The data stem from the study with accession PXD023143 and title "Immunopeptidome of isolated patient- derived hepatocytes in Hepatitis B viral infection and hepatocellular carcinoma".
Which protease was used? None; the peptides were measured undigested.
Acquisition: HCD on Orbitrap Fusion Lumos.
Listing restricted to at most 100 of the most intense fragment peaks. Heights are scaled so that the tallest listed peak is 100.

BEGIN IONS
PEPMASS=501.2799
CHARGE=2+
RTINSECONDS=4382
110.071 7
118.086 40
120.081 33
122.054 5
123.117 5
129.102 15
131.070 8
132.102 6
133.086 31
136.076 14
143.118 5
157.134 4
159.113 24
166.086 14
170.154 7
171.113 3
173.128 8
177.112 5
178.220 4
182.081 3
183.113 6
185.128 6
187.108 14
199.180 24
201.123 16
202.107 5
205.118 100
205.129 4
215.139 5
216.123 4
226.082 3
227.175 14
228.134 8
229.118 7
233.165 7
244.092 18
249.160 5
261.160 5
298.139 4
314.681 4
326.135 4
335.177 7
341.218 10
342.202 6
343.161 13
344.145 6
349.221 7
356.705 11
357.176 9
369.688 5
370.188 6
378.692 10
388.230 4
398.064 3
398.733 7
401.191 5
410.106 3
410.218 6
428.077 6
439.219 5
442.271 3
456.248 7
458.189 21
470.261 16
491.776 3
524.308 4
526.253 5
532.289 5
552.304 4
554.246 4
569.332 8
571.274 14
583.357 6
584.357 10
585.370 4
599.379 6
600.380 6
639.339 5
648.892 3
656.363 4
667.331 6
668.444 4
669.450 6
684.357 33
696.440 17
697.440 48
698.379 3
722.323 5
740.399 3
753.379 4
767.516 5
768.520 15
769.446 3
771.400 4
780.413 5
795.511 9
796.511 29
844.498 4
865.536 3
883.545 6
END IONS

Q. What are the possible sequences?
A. ILNEVDISV
Confidence: 99%
Alternative assignments: none close

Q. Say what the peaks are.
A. {"y1": 118.09, "y2-H2O": 187.11, "a2": 199.18, "y2": 205.12, "b2": 227.18, "internal EVD-H2O": 326.14, "b3": 341.22, "internal NEV": 343.16, "internal EVD": 344.15, "internal LNE": 357.18, "internal LNEV": 456.25, "internal NEVD": 458.19, "b4": 470.26, "b5-NH3": 552.30, "b5": 569.33, "a6": 656.36, "b6-NH3": 667.33, "b6": 684.36, "b7-NH3": 780.41}

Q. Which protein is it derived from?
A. Protein furry homolog-like (FRYL, O94915), residues 1736 to 1744.

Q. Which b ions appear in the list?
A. b2, b3, b4, b5 and b6.

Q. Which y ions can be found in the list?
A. y1 and y2.